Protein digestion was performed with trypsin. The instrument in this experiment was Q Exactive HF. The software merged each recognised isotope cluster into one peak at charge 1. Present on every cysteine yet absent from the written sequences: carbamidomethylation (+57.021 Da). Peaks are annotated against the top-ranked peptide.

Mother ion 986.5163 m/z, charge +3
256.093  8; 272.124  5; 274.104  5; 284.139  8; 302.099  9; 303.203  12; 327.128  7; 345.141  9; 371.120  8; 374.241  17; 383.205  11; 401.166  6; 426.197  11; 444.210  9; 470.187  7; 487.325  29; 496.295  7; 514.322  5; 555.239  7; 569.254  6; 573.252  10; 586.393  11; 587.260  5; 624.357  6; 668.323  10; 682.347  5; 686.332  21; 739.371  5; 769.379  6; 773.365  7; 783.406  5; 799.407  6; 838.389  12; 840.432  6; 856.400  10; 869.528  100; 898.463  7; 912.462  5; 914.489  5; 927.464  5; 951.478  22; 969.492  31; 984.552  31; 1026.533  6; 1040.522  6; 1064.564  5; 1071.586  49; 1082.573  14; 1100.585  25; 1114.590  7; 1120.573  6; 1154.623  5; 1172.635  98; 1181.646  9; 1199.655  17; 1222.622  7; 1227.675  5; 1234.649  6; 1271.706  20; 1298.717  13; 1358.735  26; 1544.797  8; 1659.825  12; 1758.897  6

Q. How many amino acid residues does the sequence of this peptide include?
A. Residue count: 29.

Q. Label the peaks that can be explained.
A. {"256.093": "int. GDT-H2O", "272.124": "int. VDG", "274.104": "int. GDT", "284.139": "int. PW", "302.099": "int. DGE", "303.203": "y_3+", "327.128": "b_4-H2O+", "345.141": "b_4+", "374.241": "y_4+", "383.205": "int. PWV", "401.166": "int. VDGE", "426.197": "b_5-H2O+", "444.210": "b_5+", "487.325": "y_5+", "496.295": "int. PWVL", "555.239": "b_6-H2O+", "573.252": "b_6+", "586.393": "y_6+", "668.323": "b_7-H2O+", "686.332": "b_7+", "773.365": "b_8+", "856.400": "b_9-H2O+", "869.528": "y_8+", "969.492": "b_10-H2O+", "984.552": "y_9+", "1071.586": "y_10+", "1082.573": "b_11-H2O+", "1100.585": "b_11+", "1154.623": "y_11-H2O+", "1172.635": "y_11+", "1181.646": "b_12-H2O+", "1199.655": "b_12+", "1271.706": "y_12+", "1298.717": "b_13+", "1358.735": "y_13+", "1544.797": "y_15+", "1659.825": "y_16+", "1758.897": "y_17+"}

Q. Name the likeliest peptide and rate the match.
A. AGDTVELSTLLVVDGESVTSDPWVLAGVK (confidence 99%)

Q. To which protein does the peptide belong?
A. Large ribosomal subunit protein bL21 (rplU, A0ABY3Z751), residues 30 to 58.

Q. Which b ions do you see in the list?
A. b4, b5, b6, b7, b8, b11, b12 and b13.

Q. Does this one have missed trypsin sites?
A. None present.